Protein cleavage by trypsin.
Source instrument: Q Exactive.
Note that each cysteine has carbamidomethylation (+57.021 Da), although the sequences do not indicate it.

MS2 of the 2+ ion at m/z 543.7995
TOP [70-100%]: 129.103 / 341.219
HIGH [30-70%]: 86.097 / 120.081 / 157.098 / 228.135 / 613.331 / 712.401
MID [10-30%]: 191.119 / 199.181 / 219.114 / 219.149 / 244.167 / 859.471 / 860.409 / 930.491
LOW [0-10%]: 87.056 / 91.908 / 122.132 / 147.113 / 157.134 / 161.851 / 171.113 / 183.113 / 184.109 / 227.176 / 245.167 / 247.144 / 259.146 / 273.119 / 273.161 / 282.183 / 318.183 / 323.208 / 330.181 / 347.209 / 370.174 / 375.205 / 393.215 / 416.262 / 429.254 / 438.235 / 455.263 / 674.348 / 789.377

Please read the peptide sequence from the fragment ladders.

Precursor m/z = 543.7995, charge = 2+, neutral mass = 1085.584 Da.

y ions in order from the C-terminus, measured from water plus a proton (19.018):
y1 147.113: +128.095 = K
y2 244.167: +97.054 = P
y3 341.219: +97.052 = P
y4 455.263: +114.044 = N
y6 613.331: +158.068 = a gap that fits A + S, or G + T (order open)
y7 712.401: +99.070 = V
y8 859.471: +147.070 = F
Remaining mass between the last y ion and MH+: 227.12 = a gap that fits A + R, or L/I + N, or Q + V (order open)

b-ion ladder, read starting at the N-terminus, from a single proton (1.007):
b ion 157.098: +156.091 = a gap that fits R, or G + V (order open)
b ion 228.135: +71.037 = A
b ion 375.205: +147.070 = F

Together the steps give [156.091]AFV[158.068]NPPK, with each open stretch written as its mass.

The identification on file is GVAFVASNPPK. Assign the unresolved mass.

156.091: GV, 156.090 by calculation
158.068: AS, 158.069 by calculation
Total: 1085.587 Da calculated, 1085.584 Da from the precursor.

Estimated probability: 99%
Matched peaks: y1 +K at 147.11 | y2 +P at 244.17 | y3 +P at 341.22 | y4 +N at 455.26 | y6 +AS at 613.33 | y7 +V at 712.40 | y8 +F at 859.47 | b2 +GV at 157.10 | b3 +A at 228.14 | b4 +F at 375.21 | y3-18 at 323.21 | y4-17 at 438.24 | a2 at 129.10 | a4 at 347.21 | internal-VA at 171.11 | internal-AF-28 at 191.12 | internal-AF at 219.11 | internal-FV-28 at 219.15 | internal-FV at 247.14 | internal-ASN at 273.12 | internal-VAF at 318.18 | internal-ASNP at 370.17 | immonium N at 87.06 | immonium F at 120.08